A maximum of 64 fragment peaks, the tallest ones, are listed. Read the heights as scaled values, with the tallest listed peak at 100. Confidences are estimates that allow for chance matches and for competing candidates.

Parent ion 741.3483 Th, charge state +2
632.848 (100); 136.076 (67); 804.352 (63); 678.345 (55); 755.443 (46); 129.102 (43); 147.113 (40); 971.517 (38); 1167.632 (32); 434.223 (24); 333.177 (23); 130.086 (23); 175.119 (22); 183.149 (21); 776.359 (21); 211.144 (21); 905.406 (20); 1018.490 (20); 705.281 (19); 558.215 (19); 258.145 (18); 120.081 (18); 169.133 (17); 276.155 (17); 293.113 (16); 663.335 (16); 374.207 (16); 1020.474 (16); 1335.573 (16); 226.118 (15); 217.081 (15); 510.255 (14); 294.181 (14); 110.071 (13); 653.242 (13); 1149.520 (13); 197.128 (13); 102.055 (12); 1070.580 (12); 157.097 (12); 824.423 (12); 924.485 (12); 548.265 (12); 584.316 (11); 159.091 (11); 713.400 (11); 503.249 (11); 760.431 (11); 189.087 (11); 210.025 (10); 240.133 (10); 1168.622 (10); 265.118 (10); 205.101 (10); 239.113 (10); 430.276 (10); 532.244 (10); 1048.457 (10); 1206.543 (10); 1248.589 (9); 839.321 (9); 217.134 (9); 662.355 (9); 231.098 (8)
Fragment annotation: y1 +K (147.113) | y2 +E (276.155) | y3 +G (333.177) | y4 +T (434.223) | y6 +PF (678.345) | y8 +FV (924.485) | b4 (558.215) | b5 +F (705.281) | b6 +V (804.352) | b9 +PFT (1149.520) | b10 +G (1206.543) | b11 +E (1335.573) | y1-H2O (129.102) | y1-NH3 (130.086) | y2-H2O (258.145) | a6 (776.359) | internal PFTGE (532.244) | imm E (102.055) | imm F (120.081)
Potential peptides: {"[Acetyl]-DREDFVPFTGEK": "low, 50%"}
Precursor neutral mass: 1480.682 Da

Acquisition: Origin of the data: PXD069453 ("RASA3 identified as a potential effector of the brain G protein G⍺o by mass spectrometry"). Material from Mus musculus was analysed. Sample conditions: material: whole brain lysate immunoprecipitate; treatment: control IgG IP; extract: gel plug in-gel tryptic digest. The digesting enzyme was trypsin. These are HCD spectra acquired on Q Exactive Plus.